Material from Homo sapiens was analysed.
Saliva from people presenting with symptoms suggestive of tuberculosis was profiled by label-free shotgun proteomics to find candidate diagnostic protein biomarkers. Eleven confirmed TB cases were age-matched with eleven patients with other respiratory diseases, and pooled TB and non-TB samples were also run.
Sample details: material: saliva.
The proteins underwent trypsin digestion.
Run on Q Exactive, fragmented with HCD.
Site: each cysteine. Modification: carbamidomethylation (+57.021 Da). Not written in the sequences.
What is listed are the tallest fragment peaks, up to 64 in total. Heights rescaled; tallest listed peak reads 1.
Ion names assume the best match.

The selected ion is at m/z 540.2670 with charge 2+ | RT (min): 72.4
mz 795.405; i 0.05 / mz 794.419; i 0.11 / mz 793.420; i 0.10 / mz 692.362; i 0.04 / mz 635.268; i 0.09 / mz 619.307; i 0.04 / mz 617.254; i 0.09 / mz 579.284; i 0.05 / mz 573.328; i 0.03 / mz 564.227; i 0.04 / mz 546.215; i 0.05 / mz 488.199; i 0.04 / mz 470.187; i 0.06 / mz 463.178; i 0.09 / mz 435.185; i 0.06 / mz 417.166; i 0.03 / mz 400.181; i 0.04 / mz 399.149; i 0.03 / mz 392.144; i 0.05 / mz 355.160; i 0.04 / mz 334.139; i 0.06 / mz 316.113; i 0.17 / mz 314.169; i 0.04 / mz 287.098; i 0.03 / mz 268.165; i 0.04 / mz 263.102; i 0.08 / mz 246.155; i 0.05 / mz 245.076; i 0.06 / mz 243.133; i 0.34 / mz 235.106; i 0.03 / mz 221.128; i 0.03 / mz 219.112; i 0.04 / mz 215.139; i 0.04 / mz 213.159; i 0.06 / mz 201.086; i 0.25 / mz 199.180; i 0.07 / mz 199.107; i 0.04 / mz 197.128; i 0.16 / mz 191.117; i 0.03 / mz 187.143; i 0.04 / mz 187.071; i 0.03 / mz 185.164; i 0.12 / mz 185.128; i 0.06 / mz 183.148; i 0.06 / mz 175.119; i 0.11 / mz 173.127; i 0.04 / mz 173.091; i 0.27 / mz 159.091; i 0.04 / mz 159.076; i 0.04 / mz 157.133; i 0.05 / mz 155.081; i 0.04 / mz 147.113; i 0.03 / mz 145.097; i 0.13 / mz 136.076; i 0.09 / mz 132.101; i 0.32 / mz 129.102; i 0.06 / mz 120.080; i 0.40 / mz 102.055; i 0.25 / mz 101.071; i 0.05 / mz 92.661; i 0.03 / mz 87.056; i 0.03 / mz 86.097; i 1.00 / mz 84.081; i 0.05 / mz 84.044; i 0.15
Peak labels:
132.101,y1 +L
173.091,b2 +TA
435.185,b4 +FD
564.227,b5 +E
635.268,b6 +A
243.133,y2-H2O
314.169,y3-H2O
155.081,b2-H2O
546.215,b5-H2O
617.254,b6-H2O
145.097,a2
157.133,AI-CO internal
185.128,AI internal
191.117,AF-CO internal
201.086,EA internal
219.112,AF internal
235.106,FD-CO internal
245.076,DE internal
263.102,FD internal
316.113,DEA internal
334.139,AFD internal
392.144,FDE internal
463.178,AFDE internal
84.044,E-H2O immonium
86.097,L/I immonium
102.055,E immonium
120.080,F immonium
Candidate: TAFDEAIAEL [99%]
Modifications: none; Elemental formula: C48H74N10O18; Calculated monoisotopic mass: 1078.5183 Da; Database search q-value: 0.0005; Peptide ends: one end was not made by the enzyme